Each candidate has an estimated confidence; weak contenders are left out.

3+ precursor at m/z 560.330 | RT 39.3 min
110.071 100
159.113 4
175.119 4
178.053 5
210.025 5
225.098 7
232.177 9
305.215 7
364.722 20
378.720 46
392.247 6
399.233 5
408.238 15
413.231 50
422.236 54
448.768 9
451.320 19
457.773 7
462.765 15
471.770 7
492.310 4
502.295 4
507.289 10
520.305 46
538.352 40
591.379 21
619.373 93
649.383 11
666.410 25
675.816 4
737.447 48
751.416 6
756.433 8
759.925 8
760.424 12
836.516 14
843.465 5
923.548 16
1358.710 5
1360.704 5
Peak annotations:
* 110.071 = H immonium
* 225.098 = HS internal
* 305.215 = intact tag
* 378.720 = b4++
* 392.247 = b1+
* 413.231 = b5-H2O++
* 422.236 = b5++
* 451.320 = y1+
* 462.765 = b6-H2O++
* 471.770 = b6++
* 492.310 = a2+
* 502.295 = b2-H2O+
* 507.289 = b7++
* 520.305 = b2+
* 538.352 = y2+
* 591.379 = a3+
* 619.373 = b3+
* 649.383 = y3-NH3+
* 666.410 = y3+
* 737.447 = y4+
* 756.433 = b4+
* 836.516 = y5+
* 843.465 = b5+
* 923.548 = y6+
Hits:
- [TMTpro]-SQVHSVAQSK[TMTpro] - almost certain, 99%
Modifications: a TMTpro tag on the N-terminus and a TMTpro tag on K10
Formula: C60[13C]14H125N17[15N]4O22
Calculated mass: 1677.9659 Da
Explained intensity: 84%
Bonds covered: 9 of 9
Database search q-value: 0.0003

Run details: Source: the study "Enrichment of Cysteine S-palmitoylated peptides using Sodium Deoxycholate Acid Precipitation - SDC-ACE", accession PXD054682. The study's record names Acyrthosiphon pisum and Mus musculus. The sample: material: tissue membrane protein fraction (pooled TMT mix of six tissues); tmt channels: kidney, heart, brain, liver, brown adipose tissue, white adipose tissue (2 replicates each), tissue mixture; extract: SDC-ACE enriched de-palmitoylated peptides; method: TMTpro labelling, high pH RP fractionation, Orbitrap Exploris 480, HCD; fraction: high pH fraction 05. Digestion: trypsin. Precursor fragmentation: HCD.